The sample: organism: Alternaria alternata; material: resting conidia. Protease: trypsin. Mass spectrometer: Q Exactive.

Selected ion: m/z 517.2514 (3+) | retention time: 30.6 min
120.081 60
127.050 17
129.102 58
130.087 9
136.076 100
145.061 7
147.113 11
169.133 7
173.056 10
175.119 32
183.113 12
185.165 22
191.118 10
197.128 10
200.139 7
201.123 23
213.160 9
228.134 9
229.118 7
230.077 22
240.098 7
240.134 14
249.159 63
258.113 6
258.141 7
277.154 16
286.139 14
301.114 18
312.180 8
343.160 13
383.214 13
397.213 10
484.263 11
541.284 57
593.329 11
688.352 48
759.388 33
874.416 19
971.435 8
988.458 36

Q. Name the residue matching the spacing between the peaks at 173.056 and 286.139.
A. Peak-to-peak difference 113.083; matches leucine or isoleucine (L/I), residue mass 113.084.

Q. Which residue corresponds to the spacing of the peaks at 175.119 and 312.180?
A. The residue mass of histidine (H) is 137.059, which matches the gap of 137.061.

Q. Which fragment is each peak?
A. 120.081 [imm(F)]; 136.076 [imm(Y)]; 145.061 [a2]; 173.056 [b2]; 175.119 [y1]; 200.139 [int. IN-28]; 201.123 [int. DI-28]; 228.134 [int. IN]; 229.118 [int. DI]; 230.077 [int. ND]; 249.159 [int. IY-28]; 277.154 [int. IY]; 286.139 [b3]; 301.114 [int. NDA]; 312.180 [y2]; 343.160 [int. IND]; 383.214 [y3]; 484.263 [y4]; 541.284 [y5]; 688.352 [y6]; 759.388 [y7]; 874.416 [y8]; 971.435 [y9-17]; 988.458 [y9]

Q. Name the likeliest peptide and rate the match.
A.
* GDIYINDAFGTAHR - firm, 99%